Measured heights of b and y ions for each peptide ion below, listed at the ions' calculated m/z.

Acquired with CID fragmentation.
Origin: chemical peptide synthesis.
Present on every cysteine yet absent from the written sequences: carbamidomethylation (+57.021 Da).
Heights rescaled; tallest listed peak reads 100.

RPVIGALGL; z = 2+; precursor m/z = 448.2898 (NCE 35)
```text
132.102 | 11 <y1>
189.123 | 45 <y2>
254.161 | 5 <b2>
262.171 | 1 <b5^2>
297.690 | 2 <b6^2>
302.207 | 19 <y3>
353.230 | 7 <b3>
354.232 | 13 <b7^2>
373.245 | 7 <y4>
382.742 | 100 <b8^2>
430.266 | 26 <y5>
466.314 | 14 <b4>
523.335 | 4 <b5>
543.350 | 6 <y6>
594.372 | 35 <b6>
642.419 | 4 <y7>
707.456 | 97 <b7>
739.471 | 1 <y8>
764.478 | 91 <b8>
```

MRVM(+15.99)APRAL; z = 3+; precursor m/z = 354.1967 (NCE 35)
```text
132.102 | 2 <y1>
144.578 | 1 <b2^2>
180.124 | 1 <y3^2>
194.112 | 1 <b3^2>
203.139 | 1 <y2>
228.650 | 20 <y4^2>
264.169 | 3 <y5^2>
267.630 | 34 <b4^2>
288.149 | 13 <b2>
303.149 | 49 <b5^2>
337.686 | 4 <y6^2>
359.240 | 4 <y3>
387.217 | 38 <b3>
387.221 | 38 <y7^2>
429.725 | 3 <b7^2>
456.293 | 100 <y4>
465.244 | 93 <b8^2>
465.271 | 93 <y8^2>
527.330 | 22 <y5>
534.253 | 11 <b4>
605.290 | 6 <b5>
674.365 | 1 <y6>
773.434 | 1 <y7>
```

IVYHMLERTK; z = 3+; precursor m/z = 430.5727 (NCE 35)
```text
147.113 | 1 <y1>
202.634 | 1 <y3^2>
213.160 | 5 <b2>
248.160 | 1 <y2>
257.145 | 1 <b4^2>
267.156 | 1 <y4^2>
322.665 | 1 <b5^2>
323.698 | 1 <y5^2>
376.223 | 1 <b3>
379.207 | 1 <b6^2>
389.218 | 1 <y6^2>
404.262 | 1 <y3>
457.747 | 2 <y7^2>
513.282 | 1 <b4>
521.779 | 1 <b8^2>
533.304 | 1 <y4>
539.279 | 100 <y8^2>
572.303 | 1 <b9^2>
588.813 | 28 <y9^2>
644.323 | 1 <b5>
646.388 | 1 <y5>
757.407 | 1 <b6>
777.429 | 2 <y6>
886.449 | 1 <b7>
914.488 | 1 <y7>
```

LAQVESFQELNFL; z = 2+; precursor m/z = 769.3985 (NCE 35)
```text
279.170 | 27 <y2>
313.187 | 14 <b3>
393.213 | 29 <y3>
412.255 | 19 <b4>
506.297 | 18 <y4>
541.298 | 56 <b5>
628.330 | 25 <b6>
635.340 | 31 <y5>
763.398 | 1 <y6>
775.398 | 8 <b7>
903.457 | 51 <b8>
910.467 | 25 <y7>
997.499 | 66 <y8>
1032.500 | 50 <b9>
1126.542 | 25 <y9>
1145.584 | 100 <b10>
1225.610 | 10 <y10>
1259.627 | 80 <b11>
1353.668 | 1 <y11>
1406.695 | 4 <b12>
1424.706 | 1 <y12>
```

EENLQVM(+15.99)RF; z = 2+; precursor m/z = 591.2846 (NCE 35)
```text
166.086 | 1 <y1>
259.092 | 5 <b2>
322.187 | 51 <y2>
348.679 | 1 <y5^2>
373.135 | 5 <b3>
405.221 | 6 <y6^2>
462.242 | 13 <y7^2>
469.223 | 87 <y3>
486.219 | 9 <b4>
508.745 | 17 <b8^2>
526.763 | 1 <y8^2>
568.291 | 100 <y4>
614.278 | 7 <b5>
696.350 | 92 <y5>
713.346 | 8 <b6>
809.434 | 12 <y6>
860.382 | 7 <b7>
923.477 | 14 <y7>
1016.483 | 1 <b8>
1052.519 | 1 <y8>
```

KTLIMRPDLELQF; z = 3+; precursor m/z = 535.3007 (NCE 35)
```text
166.086 | 9 <y1>
230.150 | 1 <b2>
294.145 | 1 <y2>
294.183 | 1 <b5^2>
343.234 | 1 <b3>
372.233 | 1 <b6^2>
407.229 | 1 <y3>
456.318 | 1 <b4>
478.273 | 1 <b8^2>
509.272 | 1 <y8^2>
574.792 | 1 <y9^2>
599.337 | 12 <b10^2>
631.334 | 1 <y10^2>
649.356 | 1 <y5>
655.879 | 20 <b11^2>
719.908 | 100 <b12^2>
738.400 | 1 <y12^2>
743.460 | 1 <b6>
764.383 | 1 <y6>
840.512 | 1 <b7>
861.435 | 1 <y7>
955.539 | 1 <b8>
1068.623 | 1 <b9>
1310.750 | 1 <b11>
```

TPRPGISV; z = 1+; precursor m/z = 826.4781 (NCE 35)
```text
318.202 | 1 <y3>
355.209 | 29 <b3>
375.224 | 1 <y4>
452.262 | 1 <b4>
472.277 | 46 <y5>
509.283 | 2 <b5>
622.367 | 7 <b6>
628.378 | 100 <y6>
709.399 | 20 <b7>
725.430 | 28 <y7>
```

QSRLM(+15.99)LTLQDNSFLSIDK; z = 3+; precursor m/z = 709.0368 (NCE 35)
```text
216.098 | 2 <b2>
243.145 | 3 <b4^2>
262.140 | 29 <y2>
288.174 | 7 <y5^2>
316.663 | 3 <b5^2>
372.199 | 4 <b3>
373.205 | 11 <b6^2>
375.224 | 19 <y3>
405.224 | 8 <y7^2>
423.729 | 32 <b7^2>
462.245 | 100 <y8^2>
462.256 | 100 <y4>
480.271 | 54 <b8^2>
485.283 | 6 <b4>
519.759 | 5 <y9^2>
544.300 | 79 <b9^2>
575.340 | 57 <y5>
583.788 | 32 <y10^2>
601.814 | 55 <b10^2>
632.318 | 21 <b5>
640.330 | 44 <y11^2>
658.835 | 42 <b11^2>
690.854 | 54 <y12^2>
702.351 | 7 <b12^2>
722.408 | 33 <y6>
745.403 | 22 <b6>
747.396 | 15 <y13^2>
775.885 | 22 <b13^2>
809.440 | 35 <y7>
832.427 | 58 <b14^2>
846.450 | 47 <b7>
875.943 | 21 <b15^2>
877.456 | 11 <y15^2>
923.483 | 97 <y8>
932.485 | 27 <b16^2>
955.506 | 8 <y16^2>
959.534 | 41 <b8>
989.999 | 15 <b17^2>
999.022 | 4 <y17^2>
1038.510 | 89 <y9>
1087.593 | 7 <b9>
1166.569 | 56 <y10>
1202.620 | 4 <b10>
1279.653 | 20 <y11>
1316.663 | 1 <b11>
1380.701 | 2 <y12>
1493.785 | 1 <y13>
```

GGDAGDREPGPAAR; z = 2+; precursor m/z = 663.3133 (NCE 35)
```text
230.077 | 1 <b3>
246.156 | 1 <y2>
301.114 | 1 <b4>
315.136 | 1 <b7^2>
317.193 | 1 <y3>
349.185 | 1 <y7^2>
358.136 | 1 <b5>
379.657 | 1 <b8^2>
414.246 | 2 <y4>
427.236 | 38 <y8^2>
471.267 | 1 <y5>
473.163 | 1 <b6>
484.749 | 1 <y9^2>
505.220 | 1 <b11^2>
513.260 | 1 <y10^2>
540.739 | 2 <b12^2>
548.778 | 100 <y11^2>
568.320 | 39 <y6>
576.257 | 1 <b13^2>
606.292 | 4 <y12^2>
629.264 | 4 <b7>
634.803 | 1 <y13^2>
697.363 | 5 <y7>
758.306 | 19 <b8>
853.464 | 1 <y8>
855.359 | 1 <b9>
912.381 | 3 <b10>
968.491 | 1 <y9>
1009.433 | 1 <b11>
1025.512 | 1 <y10>
1080.470 | 2 <b12>
1151.508 | 4 <b13>
1211.576 | 1 <y12>
```

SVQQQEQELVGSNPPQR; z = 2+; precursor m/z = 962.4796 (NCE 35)
```text
303.178 | 1 <y2>
315.166 | 1 <b3>
400.230 | 3 <y3>
443.225 | 1 <b4>
484.270 | 1 <y9^2>
497.283 | 86 <y4>
548.791 | 1 <y10^2>
571.283 | 3 <b5>
611.326 | 25 <y5>
677.341 | 1 <y12^2>
698.358 | 13 <y6>
700.326 | 3 <b6>
741.371 | 1 <y13^2>
755.379 | 100 <y7>
805.400 | 5 <y14^2>
828.385 | 4 <b7>
854.448 | 24 <y8>
869.429 | 13 <y15^2>
967.532 | 11 <y9>
1070.511 | 16 <b9>
1096.575 | 9 <y10>
1169.580 | 62 <b10>
1224.633 | 8 <y11>
1226.601 | 12 <b11>
1313.633 | 16 <b12>
1353.676 | 6 <y12>
1427.676 | 51 <b13>
1481.734 | 5 <y13>
1524.729 | 2 <b14>
1609.793 | 1 <y14>
1621.782 | 1 <b15>
1749.840 | 3 <b16>
```

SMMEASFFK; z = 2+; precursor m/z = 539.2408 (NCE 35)
```text
219.080 | 19 <b2>
294.181 | 3 <y2>
300.163 | 1 <y5^2>
350.120 | 6 <b3>
430.205 | 23 <y7^2>
441.250 | 5 <y3>
479.163 | 8 <b4>
495.725 | 2 <y8^2>
528.282 | 11 <y4>
550.200 | 2 <b5>
599.319 | 16 <y5>
637.232 | 3 <b6>
728.361 | 30 <y6>
784.300 | 1 <b7>
859.402 | 100 <y7>
931.369 | 4 <b8>
990.442 | 1 <y8>
```

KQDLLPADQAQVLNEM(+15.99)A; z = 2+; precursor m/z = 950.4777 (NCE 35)
```text
366.133 | 2 <y3>
372.188 | 2 <b3>
441.240 | 1 <b8^2>
480.176 | 7 <y4>
485.272 | 4 <b4>
505.269 | 1 <b9^2>
593.260 | 9 <y5>
598.356 | 59 <b5>
654.351 | 1 <b12^2>
692.328 | 7 <y6>
695.409 | 1 <b6>
766.446 | 8 <b7>
767.915 | 3 <b14^2>
820.387 | 6 <y7>
832.436 | 4 <b15^2>
881.473 | 12 <b8>
891.424 | 6 <y8>
905.954 | 6 <b16^2>
1009.531 | 7 <b9>
1019.483 | 7 <y9>
1080.568 | 10 <b10>
1134.510 | 4 <y10>
1205.547 | 1 <y11>
1208.627 | 13 <b11>
1302.599 | 100 <y12>
1307.695 | 24 <b12>
1415.683 | 8 <y13>
1420.779 | 21 <b13>
1528.768 | 1 <y14>
1534.822 | 6 <b14>
1643.795 | 1 <y15>
1663.865 | 4 <b15>
1771.853 | 1 <y16>
```